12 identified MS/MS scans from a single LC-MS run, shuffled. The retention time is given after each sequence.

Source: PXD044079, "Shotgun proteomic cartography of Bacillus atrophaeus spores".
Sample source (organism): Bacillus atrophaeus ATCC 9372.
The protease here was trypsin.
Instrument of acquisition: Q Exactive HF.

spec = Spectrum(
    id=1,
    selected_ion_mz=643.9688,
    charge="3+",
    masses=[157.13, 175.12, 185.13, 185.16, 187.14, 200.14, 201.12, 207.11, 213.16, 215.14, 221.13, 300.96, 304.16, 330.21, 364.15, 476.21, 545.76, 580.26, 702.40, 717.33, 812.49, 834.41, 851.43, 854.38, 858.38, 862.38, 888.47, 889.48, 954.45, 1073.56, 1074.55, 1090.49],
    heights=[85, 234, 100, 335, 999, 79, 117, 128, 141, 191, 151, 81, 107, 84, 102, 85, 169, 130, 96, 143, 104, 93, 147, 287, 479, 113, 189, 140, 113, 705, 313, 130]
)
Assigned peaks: y1 at 175.12 | a2 at 187.14 | int(IS) at 201.12 | b2 at 215.14 | y2 at 304.16 | int(SFE) at 364.15 | y8(2+) at 545.76 | y4 at 580.26 | y5 at 717.33 | y6 at 854.38 | y13(2+) at 858.38 | y8 at 1090.49
Shortlist:
  TISFEFDHVHHFEER (0.99)
Recorded at 66.6 min

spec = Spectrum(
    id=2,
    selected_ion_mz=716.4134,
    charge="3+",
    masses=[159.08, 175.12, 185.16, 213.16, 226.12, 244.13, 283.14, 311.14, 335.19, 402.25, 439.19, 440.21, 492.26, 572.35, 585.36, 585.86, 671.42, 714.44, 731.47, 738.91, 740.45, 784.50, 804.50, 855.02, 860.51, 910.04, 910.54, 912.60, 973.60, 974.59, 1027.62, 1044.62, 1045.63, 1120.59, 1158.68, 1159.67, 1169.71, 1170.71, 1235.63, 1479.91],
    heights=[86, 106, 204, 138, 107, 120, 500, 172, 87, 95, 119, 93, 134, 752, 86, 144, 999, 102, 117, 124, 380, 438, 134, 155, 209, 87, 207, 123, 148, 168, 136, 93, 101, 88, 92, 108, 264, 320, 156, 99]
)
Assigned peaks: y1 at 175.12 | int(IV-28) at 185.16 | int(IV) at 213.16 | int(DK) at 244.13 | a2 at 283.14 | b2 at 311.14 | y4 at 402.25 | b3 at 439.19 | y6 at 572.35 | y7 at 671.42 | b12(2+) at 738.91 | y14(2+) at 740.45 | y8 at 784.50 | y15(2+) at 804.50 | y16(2+) at 855.02 | y17-18(2+) at 910.04 | y17-17(2+) at 910.54 | y9 at 912.60 | y10 at 1027.62 | b9 at 1120.59 | b10 at 1235.63
Shortlist:
  YFQTKPELLDKIVGLLGGR (0.99)
Recorded at 113.4 min

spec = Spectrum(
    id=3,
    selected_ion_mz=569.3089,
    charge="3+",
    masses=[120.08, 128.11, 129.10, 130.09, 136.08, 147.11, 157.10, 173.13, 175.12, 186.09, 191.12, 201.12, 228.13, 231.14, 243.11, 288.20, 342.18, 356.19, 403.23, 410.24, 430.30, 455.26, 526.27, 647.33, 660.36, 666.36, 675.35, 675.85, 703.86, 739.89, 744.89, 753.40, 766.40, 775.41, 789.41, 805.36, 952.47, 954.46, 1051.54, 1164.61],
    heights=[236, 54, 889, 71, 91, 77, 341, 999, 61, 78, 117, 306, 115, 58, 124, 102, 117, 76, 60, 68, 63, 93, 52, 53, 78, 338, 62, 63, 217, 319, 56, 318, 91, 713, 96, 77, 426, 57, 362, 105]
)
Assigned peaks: int(VG-28) at 129.10 | imm. Y at 136.08 | int(VG) at 157.10 | a2 at 173.13 | int(GQ) at 186.09 | b2 at 201.12 | int(GGQ) at 243.11 | y2 at 288.20 | int(VGGQ) at 342.18 | int(GGQI) at 356.19 | y3 at 403.23 | y8(2+) at 526.27 | y5 at 660.36 | y11(2+) at 675.35 | y12(2+) at 703.86 | y13-17(2+) at 744.89 | y13(2+) at 753.40 | y6 at 789.41 | y7 at 952.47 | y8 at 1051.54 | y9 at 1164.61
Shortlist:
  TVVGGQIVYEKEDRL (0.99)
Recorded at 66.5 min

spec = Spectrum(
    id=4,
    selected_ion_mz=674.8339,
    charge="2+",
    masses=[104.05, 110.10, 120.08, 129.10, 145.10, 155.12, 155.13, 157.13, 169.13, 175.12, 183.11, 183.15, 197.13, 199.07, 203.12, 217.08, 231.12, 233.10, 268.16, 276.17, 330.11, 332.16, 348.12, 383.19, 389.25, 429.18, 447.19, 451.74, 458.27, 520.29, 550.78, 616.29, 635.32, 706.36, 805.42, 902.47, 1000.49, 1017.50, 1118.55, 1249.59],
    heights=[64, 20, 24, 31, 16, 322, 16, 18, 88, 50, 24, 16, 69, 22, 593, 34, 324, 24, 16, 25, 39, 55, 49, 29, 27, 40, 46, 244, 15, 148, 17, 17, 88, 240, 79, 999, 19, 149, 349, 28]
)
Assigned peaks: imm. M at 104.05 | int(PV-28) at 169.13 | y1 at 175.12 | int(PV) at 197.13 | int(TD-18) at 199.07 | a2 at 203.12 | int(TD) at 217.08 | b2 at 231.12 | int(MT) at 233.10 | int(PVA) at 268.16 | y2 at 276.17 | int(MTD-18) at 330.11 | b3 at 332.16 | int(MTD) at 348.12 | int(DPVA) at 383.19 | y3 at 389.25 | b4-18 at 429.18 | b4 at 447.19 | y8(2+) at 451.74 | y4 at 520.29 | y10-18(2+) at 550.78 | y11-18(2+) at 616.29 | y5 at 635.32 | y6 at 706.36 | y7 at 805.42 | y8 at 902.47 | y9 at 1017.50 | y10 at 1118.55 | y11 at 1249.59
Shortlist:
  VMTDPVADMLTR (0.99)
Recorded at 102.4 min

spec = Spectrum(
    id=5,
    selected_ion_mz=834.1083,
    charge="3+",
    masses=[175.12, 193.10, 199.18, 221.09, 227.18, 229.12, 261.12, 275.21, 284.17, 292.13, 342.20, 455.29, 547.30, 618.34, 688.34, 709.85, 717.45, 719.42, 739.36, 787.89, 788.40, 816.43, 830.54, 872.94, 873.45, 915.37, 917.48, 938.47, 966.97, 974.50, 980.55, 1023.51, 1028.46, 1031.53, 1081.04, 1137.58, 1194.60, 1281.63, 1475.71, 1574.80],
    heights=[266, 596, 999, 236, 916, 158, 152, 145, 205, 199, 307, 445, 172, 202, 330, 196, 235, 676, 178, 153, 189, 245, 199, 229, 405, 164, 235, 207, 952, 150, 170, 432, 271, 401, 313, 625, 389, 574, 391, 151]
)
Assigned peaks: y1 at 175.12 | int(YG-28) at 193.10 | a2 at 199.18 | int(YG) at 221.09 | b2 at 227.18 | int(LD) at 229.12 | int(LLD) at 342.20 | b4 at 455.29 | y4 at 547.30 | y5 at 618.34 | y13(2+) at 709.85 | y15(2+) at 787.89 | y17(2+) at 872.94 | y8 at 917.48 | y18(2+) at 938.47 | y19(2+) at 966.97 | y9 at 974.50 | y20(2+) at 1023.51 | y10 at 1031.53 | y21(2+) at 1081.04 | y22(2+) at 1137.58 | y11 at 1194.60 | y12 at 1281.63 | y14 at 1475.71 | y15 at 1574.80
Shortlist:
  LLLDIGMGIVGHSYGGPTTAIVC(+57.02)R (0.99)
Recorded at 112.6 min

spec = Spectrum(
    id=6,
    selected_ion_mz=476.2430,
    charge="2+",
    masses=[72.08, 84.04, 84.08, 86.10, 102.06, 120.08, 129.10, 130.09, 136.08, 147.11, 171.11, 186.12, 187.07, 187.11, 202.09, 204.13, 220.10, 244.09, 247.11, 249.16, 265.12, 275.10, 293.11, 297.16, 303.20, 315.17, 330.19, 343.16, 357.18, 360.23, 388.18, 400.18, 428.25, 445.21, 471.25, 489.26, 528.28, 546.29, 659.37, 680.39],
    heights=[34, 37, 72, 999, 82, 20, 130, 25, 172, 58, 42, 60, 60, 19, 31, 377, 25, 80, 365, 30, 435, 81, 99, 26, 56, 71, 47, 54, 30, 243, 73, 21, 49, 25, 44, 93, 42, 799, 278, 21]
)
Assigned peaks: imm. V at 72.08 | imm. E-18 at 84.04 | imm. K-17 at 84.08 | imm. L/I at 86.10 | a1 at 102.06 | y1-18 at 129.10 | y1-17 at 130.09 | imm. Y at 136.08 | y1 at 147.11 | int(LG) at 171.11 | y2-18 at 186.12 | int(GE) at 187.07 | y2-17 at 187.11 | y2 at 204.13 | int(GEG) at 244.09 | a2 at 265.12 | b2-18 at 275.10 | b2 at 293.11 | y3 at 303.20 | y7(2+) at 330.19 | int(GEGV) at 343.16 | int(LGEG) at 357.18 | y4 at 360.23 | b3-18 at 388.18 | b4-18 at 445.21 | y5-18 at 471.25 | y5 at 489.26 | y6-18 at 528.28 | y6 at 546.29 | y7 at 659.37
Shortlist:
  EYLGEGVGK (0.99)
Recorded at 44.7 min

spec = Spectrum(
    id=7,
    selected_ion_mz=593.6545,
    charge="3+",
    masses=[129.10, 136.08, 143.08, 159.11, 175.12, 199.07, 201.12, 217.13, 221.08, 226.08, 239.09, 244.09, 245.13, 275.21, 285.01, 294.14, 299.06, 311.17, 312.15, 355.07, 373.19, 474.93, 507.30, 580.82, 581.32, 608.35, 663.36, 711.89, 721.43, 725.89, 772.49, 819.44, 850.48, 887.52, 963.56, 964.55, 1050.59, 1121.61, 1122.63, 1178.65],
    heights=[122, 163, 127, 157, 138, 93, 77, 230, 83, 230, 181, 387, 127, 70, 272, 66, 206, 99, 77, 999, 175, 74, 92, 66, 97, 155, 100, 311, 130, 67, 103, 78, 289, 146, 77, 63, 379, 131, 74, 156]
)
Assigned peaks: y1 at 175.12 | int(SI) at 201.12 | y3-17(2+) at 217.13 | b2-18 at 226.08 | b2 at 244.09 | int(PF) at 245.13 | int(PFQ) at 373.19 | y12(3+) at 474.93 | y4 at 507.30 | y10-18(2+) at 580.82 | y10-17(2+) at 581.32 | y5 at 608.35 | y11(2+) at 663.36 | y12(2+) at 711.89 | y6 at 721.43 | y7 at 850.48 | y8 at 963.56 | y9 at 1050.59 | y10 at 1178.65
Shortlist:
  ENIPFQSIEITGFKR (0.99)
Recorded at 100.0 min

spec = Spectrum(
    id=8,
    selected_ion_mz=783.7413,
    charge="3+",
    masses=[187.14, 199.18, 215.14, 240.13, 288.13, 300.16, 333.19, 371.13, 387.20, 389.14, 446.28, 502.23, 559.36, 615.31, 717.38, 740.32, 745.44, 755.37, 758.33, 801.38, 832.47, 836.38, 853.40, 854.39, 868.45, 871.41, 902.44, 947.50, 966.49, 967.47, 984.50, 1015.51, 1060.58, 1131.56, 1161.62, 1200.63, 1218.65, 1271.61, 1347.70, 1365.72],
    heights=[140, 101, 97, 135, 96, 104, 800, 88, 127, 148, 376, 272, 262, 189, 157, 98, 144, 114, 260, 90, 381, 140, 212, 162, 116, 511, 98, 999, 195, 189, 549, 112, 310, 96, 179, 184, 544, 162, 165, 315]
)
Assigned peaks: int(TI-28) at 187.14 | int(TI) at 215.14 | b2-18 at 240.13 | y2 at 333.19 | int(DSW-18) at 371.13 | int(SWL) at 387.20 | int(DSW) at 389.14 | y3 at 446.28 | int(IDSW) at 502.23 | y4 at 559.36 | b7-18 at 740.32 | y5 at 745.44 | b7 at 758.33 | y6 at 832.47 | b8-18 at 853.40 | b8-17 at 854.39 | b8 at 871.41 | y7 at 947.50 | b9-18 at 966.49 | b9-17 at 967.47 | b9 at 984.50 | y8 at 1060.58 | b10 at 1131.56 | y9 at 1161.62 | y10-18 at 1200.63 | y10 at 1218.65 | b12-18 at 1271.61 | y11-18 at 1347.70 | y11 at 1365.72
Shortlist:
  EKAENGELLFGTIDSWLIWK (0.99)
Recorded at 120.6 min

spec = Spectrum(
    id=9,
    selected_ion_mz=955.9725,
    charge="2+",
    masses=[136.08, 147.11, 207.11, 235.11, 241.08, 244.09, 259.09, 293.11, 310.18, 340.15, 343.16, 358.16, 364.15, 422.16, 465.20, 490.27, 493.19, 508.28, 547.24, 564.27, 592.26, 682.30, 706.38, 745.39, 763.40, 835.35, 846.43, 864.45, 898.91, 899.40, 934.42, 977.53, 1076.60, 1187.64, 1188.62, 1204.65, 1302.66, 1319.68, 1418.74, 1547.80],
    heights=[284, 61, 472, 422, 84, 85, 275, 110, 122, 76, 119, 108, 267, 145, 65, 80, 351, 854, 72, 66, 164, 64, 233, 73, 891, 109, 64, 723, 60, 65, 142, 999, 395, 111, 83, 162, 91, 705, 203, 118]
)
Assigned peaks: imm. Y at 136.08 | y1 at 147.11 | a2 at 207.11 | b2 at 235.11 | int(EE-18) at 241.08 | int(DQ) at 244.09 | int(EE) at 259.09 | int(YE) at 293.11 | y2 at 310.18 | int(EEV-18) at 340.15 | int(VDQ) at 343.16 | int(EEV) at 358.16 | b3 at 364.15 | int(YEE) at 422.16 | a4 at 465.20 | y4-18 at 490.27 | b4 at 493.19 | y4 at 508.28 | a5 at 564.27 | b5 at 592.26 | y6 at 706.38 | y7-18 at 745.39 | y7 at 763.40 | b7 at 835.35 | y8-18 at 846.43 | y8 at 864.45 | b8 at 934.42 | y9 at 977.53 | y10 at 1076.60 | y11-17 at 1187.64 | y11 at 1204.65 | y12-17 at 1302.66 | y12 at 1319.68 | y13 at 1418.74 | y14 at 1547.80
Shortlist:
  AYEEVDQVLTGPTPTYK (0.99)
Recorded at 91.4 min

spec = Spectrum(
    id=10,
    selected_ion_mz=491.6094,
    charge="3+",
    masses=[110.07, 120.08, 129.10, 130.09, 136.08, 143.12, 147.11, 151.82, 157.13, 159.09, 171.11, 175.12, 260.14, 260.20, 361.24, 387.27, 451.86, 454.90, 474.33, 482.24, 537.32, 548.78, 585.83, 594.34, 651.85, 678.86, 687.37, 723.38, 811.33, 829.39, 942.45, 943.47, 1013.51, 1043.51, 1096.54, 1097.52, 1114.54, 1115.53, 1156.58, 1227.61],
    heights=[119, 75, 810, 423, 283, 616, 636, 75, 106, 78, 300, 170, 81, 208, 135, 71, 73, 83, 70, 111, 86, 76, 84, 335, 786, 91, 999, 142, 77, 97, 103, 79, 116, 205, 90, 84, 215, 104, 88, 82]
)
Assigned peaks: y1-18 at 129.10 | y1-17 at 130.09 | a2 at 143.12 | y1 at 147.11 | b2 at 171.11 | y2 at 260.20 | y3 at 361.24 | y4 at 474.33 | y10(2+) at 537.32 | y11-17(2+) at 585.83 | y11(2+) at 594.34 | y12(2+) at 651.85 | y13-17(2+) at 678.86 | y13(2+) at 687.37
Shortlist:
  VADNSGAREVLTIK (0.99)
Recorded at 51.9 min

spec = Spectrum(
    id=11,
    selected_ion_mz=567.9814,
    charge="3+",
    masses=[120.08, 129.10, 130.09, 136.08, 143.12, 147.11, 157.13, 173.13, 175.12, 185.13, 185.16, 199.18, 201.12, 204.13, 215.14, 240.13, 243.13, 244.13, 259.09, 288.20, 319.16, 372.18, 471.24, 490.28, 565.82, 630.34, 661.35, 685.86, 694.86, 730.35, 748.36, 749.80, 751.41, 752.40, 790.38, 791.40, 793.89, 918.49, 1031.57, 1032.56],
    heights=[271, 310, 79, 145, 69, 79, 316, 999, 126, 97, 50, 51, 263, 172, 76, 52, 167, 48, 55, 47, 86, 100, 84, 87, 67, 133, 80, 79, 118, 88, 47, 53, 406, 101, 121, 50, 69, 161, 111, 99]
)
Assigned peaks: y1-18 at 129.10 | y1-17 at 130.09 | y1 at 147.11 | a2 at 173.13 | b2 at 201.12 | y2 at 204.13 | int(IE-28) at 215.14 | int(IE) at 243.13 | int(EE) at 259.09 | y3 at 319.16 | int(IEE) at 372.18 | int(IEEV) at 471.24 | y10(2+) at 565.82 | y11(2+) at 630.34 | y6 at 661.35 | y12-18(2+) at 685.86 | y12(2+) at 694.86 | y13(2+) at 751.41 | y7 at 790.38 | y8 at 918.49 | y9 at 1031.57
Shortlist:
  SIIEEVLKETQIDGK (0.99)
Recorded at 110.5 min

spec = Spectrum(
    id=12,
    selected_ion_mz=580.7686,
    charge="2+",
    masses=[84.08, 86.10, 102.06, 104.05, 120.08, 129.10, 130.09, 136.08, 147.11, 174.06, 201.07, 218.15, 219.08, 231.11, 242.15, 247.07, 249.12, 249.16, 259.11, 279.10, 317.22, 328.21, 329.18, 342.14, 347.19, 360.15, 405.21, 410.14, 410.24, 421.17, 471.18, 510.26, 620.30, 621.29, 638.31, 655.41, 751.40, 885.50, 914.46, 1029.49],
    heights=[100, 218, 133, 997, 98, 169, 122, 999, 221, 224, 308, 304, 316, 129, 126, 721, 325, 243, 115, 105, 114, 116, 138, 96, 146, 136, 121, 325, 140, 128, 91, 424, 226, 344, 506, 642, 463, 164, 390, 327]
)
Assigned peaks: imm. K-17 at 84.08 | imm. L/I at 86.10 | imm. E at 102.06 | imm. M at 104.05 | y1-18 at 129.10 | y1-17 at 130.09 | imm. Y at 136.08 | y1 at 147.11 | y2 at 218.15 | a2 at 219.08 | int(IQ) at 242.15 | b2 at 247.07 | int(DY) at 279.10 | y3-18 at 329.18 | y3 at 347.19 | int(YIQ) at 405.21 | b3 at 410.14 | int(QYE) at 421.17 | y4 at 510.26 | y5-18 at 620.30 | y5-17 at 621.29 | y5 at 638.31 | y6 at 751.40 | y7 at 914.46 | y8 at 1029.49
Shortlist:
  MDYIQYEAK (0.99)
Recorded at 64.0 min